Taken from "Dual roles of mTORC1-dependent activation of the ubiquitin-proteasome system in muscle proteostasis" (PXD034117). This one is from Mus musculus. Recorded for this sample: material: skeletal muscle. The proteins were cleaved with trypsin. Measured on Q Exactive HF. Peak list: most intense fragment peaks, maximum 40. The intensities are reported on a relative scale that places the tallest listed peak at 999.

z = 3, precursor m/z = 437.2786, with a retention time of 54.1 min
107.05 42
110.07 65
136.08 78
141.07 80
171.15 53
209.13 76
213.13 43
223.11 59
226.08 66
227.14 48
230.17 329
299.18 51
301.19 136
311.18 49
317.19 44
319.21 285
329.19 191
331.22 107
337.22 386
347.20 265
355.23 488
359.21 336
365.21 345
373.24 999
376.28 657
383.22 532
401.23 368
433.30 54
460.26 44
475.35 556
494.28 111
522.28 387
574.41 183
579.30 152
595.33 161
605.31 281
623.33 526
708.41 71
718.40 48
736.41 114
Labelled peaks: y1 +K[+229.1629] = 376.28, y2 +V = 475.35, y3 +V = 574.41, b1 +[+229.1629]-E = 359.21, b2 +Y = 522.28, b3 +T = 623.33, b4 +I = 736.41, b3-H2O = 605.31, b4-H2O = 718.40, a1 = 331.22, a2 = 494.28, a3 = 595.33, a4 = 708.41, imm Y = 136.08, cleaved tag = 230.17
Possible peptides:
  [+229.1629]-EYTIVVK[+229.1629] (50%)
  [+229.1629]-EYTLVVK[+229.1629] (50%)